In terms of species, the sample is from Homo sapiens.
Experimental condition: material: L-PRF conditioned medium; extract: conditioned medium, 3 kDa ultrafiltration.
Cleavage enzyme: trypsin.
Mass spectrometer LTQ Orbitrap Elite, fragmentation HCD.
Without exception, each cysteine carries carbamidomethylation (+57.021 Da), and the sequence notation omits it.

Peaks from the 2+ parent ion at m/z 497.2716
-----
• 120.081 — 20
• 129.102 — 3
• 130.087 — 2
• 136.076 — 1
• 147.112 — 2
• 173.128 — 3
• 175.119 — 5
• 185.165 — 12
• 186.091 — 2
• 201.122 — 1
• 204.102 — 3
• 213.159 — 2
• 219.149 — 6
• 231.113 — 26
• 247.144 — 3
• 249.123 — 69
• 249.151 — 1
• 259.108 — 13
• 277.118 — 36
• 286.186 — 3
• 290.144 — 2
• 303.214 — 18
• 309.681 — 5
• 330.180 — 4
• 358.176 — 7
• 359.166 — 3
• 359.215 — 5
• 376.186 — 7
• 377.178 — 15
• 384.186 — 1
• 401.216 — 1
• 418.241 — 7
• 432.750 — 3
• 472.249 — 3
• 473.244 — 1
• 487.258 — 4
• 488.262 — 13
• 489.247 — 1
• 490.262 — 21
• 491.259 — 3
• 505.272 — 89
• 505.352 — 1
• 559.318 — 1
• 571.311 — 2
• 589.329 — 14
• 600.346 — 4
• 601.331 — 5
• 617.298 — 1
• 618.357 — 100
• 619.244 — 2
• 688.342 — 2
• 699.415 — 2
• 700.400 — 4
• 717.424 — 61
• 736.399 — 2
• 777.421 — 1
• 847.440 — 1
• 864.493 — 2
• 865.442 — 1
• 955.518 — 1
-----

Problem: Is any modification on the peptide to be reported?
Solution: No, nothing to report.

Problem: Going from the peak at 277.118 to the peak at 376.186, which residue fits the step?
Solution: That is a gap of 99.068, so it matches valine (V) (residue mass 99.068).

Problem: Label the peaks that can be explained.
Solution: 147.11 y1, 303.21 y2, 418.24 y3, 505.27 y4, 618.36 y5, 309.68 y5++, 717.42 y6, 359.22 y6++, 864.49 y7, 432.75 y7++, 277.12 b2, 376.19 b3, 129.10 y1-H2O, 130.09 y1-NH3, 286.19 y2-NH3, 401.22 y3-NH3, 487.26 y4-H2O, 600.35 y5-H2O, 601.33 y5-NH3, 699.42 y6-H2O, 700.40 y6-NH3, 259.11 b2-H2O, 358.18 b3-H2O, 249.12 a2, 488.26 p-H2O++, 173.13 IS-CO internal, 185.17 VI-CO internal, 201.12 IS internal, 213.16 VI internal, 219.15 FV-CO internal, 247.14 FV internal, 359.17 SDR internal, 472.25 ISDR internal, 120.08 immonium F

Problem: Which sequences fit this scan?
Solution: EFVISDRK - 0.99

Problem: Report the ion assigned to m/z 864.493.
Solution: The peak at m/z 864.493 is the ion y7, which here means the last 7 residues (FVISDRK), charge 1+.

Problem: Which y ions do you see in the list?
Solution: y1, y2, y3, y4, y5, y6 and y7.